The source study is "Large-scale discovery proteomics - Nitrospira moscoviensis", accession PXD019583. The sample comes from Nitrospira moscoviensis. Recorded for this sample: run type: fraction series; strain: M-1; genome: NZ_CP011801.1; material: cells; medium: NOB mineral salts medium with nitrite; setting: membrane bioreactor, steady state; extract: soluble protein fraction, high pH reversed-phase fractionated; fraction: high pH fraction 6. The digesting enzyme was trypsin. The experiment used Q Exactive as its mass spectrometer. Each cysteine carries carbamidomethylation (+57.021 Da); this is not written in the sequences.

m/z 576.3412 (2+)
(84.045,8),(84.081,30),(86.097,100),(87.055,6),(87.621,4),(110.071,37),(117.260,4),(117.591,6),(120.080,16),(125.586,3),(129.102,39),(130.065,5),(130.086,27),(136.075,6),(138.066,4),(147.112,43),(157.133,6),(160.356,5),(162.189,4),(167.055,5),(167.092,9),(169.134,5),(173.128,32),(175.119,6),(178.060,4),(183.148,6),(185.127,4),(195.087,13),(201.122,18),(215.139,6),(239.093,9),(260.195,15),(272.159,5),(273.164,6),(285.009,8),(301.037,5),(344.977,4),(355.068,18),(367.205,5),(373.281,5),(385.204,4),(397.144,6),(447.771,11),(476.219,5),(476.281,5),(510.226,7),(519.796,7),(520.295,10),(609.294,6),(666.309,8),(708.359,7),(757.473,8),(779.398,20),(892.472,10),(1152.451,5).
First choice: LSGHDVVAILK (99%)
Modified residues: none
Chemical formula: C52H90N14O15
From protein: YcfA family protein (NITMOv2_4788, A0A0K2GJP0)
Organism: Nitrospira moscoviensis
Order not shown by the fragments: none
Assignments: 147.112: y1, 260.195: y2, 373.281: y3, 757.473: y7, 447.771: y8^2+, 476.281: y9^2+, 519.796: y10^2+, 201.122: b2, 510.226: b5, 609.294: b6, 708.359: b7, 779.398: b8, 892.472: b9, 129.102: y1-18, 130.086: y1-17, 173.128: a2, 157.133: internal-AI-28, 167.092: internal-GH-28, 185.127: internal-AI, 195.087: internal-GH, 385.204: internal-DVVA, 397.144: internal-SGHD, 84.081: K-17 immonium, 86.097: L/I immonium, 110.071: H immonium